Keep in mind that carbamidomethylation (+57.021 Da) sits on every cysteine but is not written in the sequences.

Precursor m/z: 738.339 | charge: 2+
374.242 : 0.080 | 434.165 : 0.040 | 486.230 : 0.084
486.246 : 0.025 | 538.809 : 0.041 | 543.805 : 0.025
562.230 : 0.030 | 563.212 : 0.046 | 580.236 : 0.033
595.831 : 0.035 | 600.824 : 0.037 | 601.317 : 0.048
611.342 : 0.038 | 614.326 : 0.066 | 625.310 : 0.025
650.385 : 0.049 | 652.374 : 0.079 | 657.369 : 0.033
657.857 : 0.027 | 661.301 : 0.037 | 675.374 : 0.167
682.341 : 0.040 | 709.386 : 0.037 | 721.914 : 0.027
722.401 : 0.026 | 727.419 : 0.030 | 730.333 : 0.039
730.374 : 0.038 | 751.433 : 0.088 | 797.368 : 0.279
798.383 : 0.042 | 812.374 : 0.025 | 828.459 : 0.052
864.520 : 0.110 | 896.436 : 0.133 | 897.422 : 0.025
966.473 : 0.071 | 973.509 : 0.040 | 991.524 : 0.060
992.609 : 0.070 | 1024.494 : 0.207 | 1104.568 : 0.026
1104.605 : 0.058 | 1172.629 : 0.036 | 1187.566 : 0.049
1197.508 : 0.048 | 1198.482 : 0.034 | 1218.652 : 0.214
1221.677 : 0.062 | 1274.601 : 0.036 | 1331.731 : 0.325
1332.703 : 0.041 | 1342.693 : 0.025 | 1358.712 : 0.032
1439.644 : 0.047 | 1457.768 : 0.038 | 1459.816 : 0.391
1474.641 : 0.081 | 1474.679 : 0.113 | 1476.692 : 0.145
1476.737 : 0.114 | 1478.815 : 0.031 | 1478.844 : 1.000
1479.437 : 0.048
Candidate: NSSYGAVN[Deamidated]GTYDVK (near certain)
Modified residues: deamidation on N8
Chemical formula: C63H94N16O25
Monoisotopic mass: 1474.6576 Da
Protein: T9SS C-terminal target domain-containing protein (D1632_01235, A0A3M7LGC4)
Protein positions: 661-674
Precursor neutral mass: 1474.663 Da
Labelled peaks: 434.165 b4-18 | 562.230 b6-18 | 563.212 b6-17 | 580.236 b6 | 661.301 b7-18 | 682.341 y6 | 797.368 y7 | 896.436 y8 | 1024.494 y10 | 1187.566 y11 | 1274.601 y12

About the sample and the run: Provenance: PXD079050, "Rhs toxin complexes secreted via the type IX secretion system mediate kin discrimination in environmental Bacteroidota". The sample was sourced from Chryseobacterium nematophagum. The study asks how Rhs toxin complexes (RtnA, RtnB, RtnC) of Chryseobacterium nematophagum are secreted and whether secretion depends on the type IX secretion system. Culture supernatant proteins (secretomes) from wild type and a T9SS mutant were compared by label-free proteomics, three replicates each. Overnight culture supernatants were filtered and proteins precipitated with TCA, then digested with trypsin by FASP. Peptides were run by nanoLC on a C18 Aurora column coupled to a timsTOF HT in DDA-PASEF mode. Experimental condition: material: culture supernatant (secreted proteins); genotype: wild type; time: overnight culture; extract: TCA precipitation. The digesting enzyme was trypsin. These spectra were measured on timsTOF HT.